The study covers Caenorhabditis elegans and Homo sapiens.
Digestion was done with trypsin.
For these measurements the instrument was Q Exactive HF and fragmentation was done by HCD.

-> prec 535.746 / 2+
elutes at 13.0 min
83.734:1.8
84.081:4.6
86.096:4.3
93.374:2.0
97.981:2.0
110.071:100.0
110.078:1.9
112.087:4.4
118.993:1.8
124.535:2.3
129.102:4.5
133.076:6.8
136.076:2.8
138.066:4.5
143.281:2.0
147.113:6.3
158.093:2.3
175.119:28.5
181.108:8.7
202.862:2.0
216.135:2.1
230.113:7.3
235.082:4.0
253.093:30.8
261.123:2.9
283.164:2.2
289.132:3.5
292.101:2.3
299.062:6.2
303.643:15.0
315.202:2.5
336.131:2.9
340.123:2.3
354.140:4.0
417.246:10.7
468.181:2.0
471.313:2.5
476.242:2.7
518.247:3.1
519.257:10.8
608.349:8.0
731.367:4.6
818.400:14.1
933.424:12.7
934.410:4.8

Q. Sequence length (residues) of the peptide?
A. 10 residues long.

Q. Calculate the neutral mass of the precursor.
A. 1069.477 Da, found by subtracting 1.00728 from the m/z and multiplying the difference by 2.

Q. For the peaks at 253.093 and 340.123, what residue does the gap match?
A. With a residue mass of 87.032, serine (S) matches the gap of 87.030.

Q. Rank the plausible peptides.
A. HDSGAADLER - 99%

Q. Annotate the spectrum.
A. 110.071 is imm. H; 253.093 is b2; 175.119 is y1; 818.400 is y8; 933.424 is y9; 417.246 is y3; 731.367 is y7; 112.087 is imm. R-17; 86.096 is imm. L/I; 235.082 is b2-18; 340.123 is b3; 158.093 is y1-17; 468.181 is b5

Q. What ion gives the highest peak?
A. Ion: imm. H. m/z: 110.071. Corresponds to the immonium ion of histidine.

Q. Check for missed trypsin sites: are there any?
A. Count: 0.

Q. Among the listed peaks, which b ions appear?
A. b2, b3 and b5.